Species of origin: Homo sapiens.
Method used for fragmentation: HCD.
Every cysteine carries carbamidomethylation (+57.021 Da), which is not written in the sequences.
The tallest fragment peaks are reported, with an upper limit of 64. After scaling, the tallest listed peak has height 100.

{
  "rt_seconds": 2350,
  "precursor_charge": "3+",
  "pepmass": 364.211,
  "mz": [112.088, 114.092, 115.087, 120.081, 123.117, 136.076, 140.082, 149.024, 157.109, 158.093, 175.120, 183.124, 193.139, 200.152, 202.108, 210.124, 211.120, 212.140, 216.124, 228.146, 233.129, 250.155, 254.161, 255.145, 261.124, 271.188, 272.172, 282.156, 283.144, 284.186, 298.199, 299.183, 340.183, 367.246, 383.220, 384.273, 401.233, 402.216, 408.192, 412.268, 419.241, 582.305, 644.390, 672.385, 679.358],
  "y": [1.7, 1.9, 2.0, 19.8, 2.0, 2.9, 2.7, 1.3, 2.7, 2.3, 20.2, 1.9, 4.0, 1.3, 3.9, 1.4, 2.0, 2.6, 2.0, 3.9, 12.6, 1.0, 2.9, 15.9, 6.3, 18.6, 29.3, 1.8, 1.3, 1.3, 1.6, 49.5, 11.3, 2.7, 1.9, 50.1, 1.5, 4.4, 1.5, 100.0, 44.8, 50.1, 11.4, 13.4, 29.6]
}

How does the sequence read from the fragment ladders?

For precursor m/z 364.211 and charge 3+: neutral mass 1089.611 Da.

y series, reading in from the C-terminus, initial value water plus a proton (19.018):
y1 175.120: +156.102 = R
y2 272.172: +97.052 = P
y3 419.241: +147.069 = F
y4 582.305: +163.064 = Y
y5 679.358: +97.053 = P
Last y -> MH+ (whole peptide): 411.26 = an open gap

b series | from N-terminus | start H+ (1.007):
b2 228.146: +227.139 = a gap, perhaps A + R, or L/I + N, or Q + V
b3 299.183: +71.037 = A
b4 412.268: +113.085 = L/I
b6 672.385: +260.117 = a gap, perhaps L/I + M(+15.99), or P + Y
Last b -> MH+ - H2O (whole peptide): 400.22 = an open gap

Result: <gap 227.139>ALPYFPR, incomplete where a mass is shown. L is written for L/I.

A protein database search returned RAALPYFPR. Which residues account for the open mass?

- RA: calculated 227.138, observed 227.139
Total: 1089.608 Da calculated, 1089.611 Da from the precursor.

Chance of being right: 99%
Peak assignments: imm R-NH3 at 112.088 | imm F at 120.081 | imm Y at 136.076 | y1-H2O at 157.109 | y1-NH3 at 158.093 | y1 at 175.120 | a2 at 200.152 | y3++ at 210.124 | b2-NH3 at 211.120 | b2 at 228.146 | internal-PY-CO at 233.129 | y2-H2O at 254.161 | y2-NH3 at 255.145 | internal-PY at 261.124 | a3 at 271.188 | y2 at 272.172 | b3-NH3 at 282.156 | y4-NH3++ at 283.144 | b3 at 299.183 | y5++ at 340.183 | a4 at 384.273 | y3-H2O at 401.233 | y3-NH3 at 402.216 | internal-PYF at 408.192 | b4 at 412.268 | y3 at 419.241 | y4 at 582.305 | a6 at 644.390 | b6 at 672.385 | y5 at 679.358